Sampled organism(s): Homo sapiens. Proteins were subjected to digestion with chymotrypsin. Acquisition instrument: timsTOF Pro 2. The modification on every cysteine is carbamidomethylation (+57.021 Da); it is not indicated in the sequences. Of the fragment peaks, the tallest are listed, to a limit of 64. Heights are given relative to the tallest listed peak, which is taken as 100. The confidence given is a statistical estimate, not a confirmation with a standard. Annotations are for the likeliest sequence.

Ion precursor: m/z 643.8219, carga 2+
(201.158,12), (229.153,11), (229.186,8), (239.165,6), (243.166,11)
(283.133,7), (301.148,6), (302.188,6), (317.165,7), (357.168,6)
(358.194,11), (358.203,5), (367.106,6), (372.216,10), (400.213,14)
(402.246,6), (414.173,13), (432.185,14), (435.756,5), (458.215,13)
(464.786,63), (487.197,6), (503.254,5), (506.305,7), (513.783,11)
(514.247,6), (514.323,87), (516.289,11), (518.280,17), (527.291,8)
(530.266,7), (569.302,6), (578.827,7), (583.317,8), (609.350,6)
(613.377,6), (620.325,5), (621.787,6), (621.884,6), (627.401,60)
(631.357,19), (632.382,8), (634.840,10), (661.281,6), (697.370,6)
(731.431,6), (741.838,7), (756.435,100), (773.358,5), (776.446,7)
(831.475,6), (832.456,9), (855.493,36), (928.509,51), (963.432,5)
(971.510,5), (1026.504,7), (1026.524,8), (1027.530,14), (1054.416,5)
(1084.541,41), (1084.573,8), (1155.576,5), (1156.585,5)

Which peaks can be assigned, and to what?
514.32 is y4, 627.40 is y5, 756.44 is y6, 855.49 is y7, 1027.53 is y9, 1084.57 is y10, 773.36 is b8, 1026.50 is b10, 1155.58 is b11, 400.21 is y3-NH3, 609.35 is y5-H2O, 569.30 is y11-H2O++, 634.84 is p-H2O++, 1156.59 is b11 isotope

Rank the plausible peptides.
1) MAGGDVELPREL (99%)

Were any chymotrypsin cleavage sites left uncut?
No missed sites.